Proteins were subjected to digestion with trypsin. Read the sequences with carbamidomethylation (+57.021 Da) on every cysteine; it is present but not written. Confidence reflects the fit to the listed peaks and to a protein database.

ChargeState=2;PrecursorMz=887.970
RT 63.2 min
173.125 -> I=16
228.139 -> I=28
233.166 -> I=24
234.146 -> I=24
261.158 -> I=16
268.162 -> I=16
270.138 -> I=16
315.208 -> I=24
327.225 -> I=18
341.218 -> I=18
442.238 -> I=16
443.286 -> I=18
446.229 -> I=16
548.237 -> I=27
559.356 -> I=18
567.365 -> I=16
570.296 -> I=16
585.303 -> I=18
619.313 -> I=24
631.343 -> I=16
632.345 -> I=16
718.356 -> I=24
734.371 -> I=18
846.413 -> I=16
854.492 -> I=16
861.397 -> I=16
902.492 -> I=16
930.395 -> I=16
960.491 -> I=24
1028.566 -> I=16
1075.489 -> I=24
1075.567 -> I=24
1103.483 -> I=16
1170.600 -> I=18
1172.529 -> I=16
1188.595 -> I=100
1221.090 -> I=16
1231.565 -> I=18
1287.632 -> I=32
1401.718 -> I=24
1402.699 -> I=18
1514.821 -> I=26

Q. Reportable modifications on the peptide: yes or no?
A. None to report.

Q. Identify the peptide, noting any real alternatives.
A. FLLNVLDNVQANAESK
How sure: confident, 99%

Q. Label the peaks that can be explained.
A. [(233.166, "a(2)"), (234.146, "y(2)"), (261.158, "b(2)"), (341.218, "internal LLN"), (619.313, "y(6)"), (960.491, "y(9)"), (1028.566, "b(9)"), (1075.489, "y(10)"), (1170.600, "y(11)-H2O"), (1188.595, "y(11)"), (1287.632, "y(12)"), (1401.718, "y(13)"), (1514.821, "y(14)")]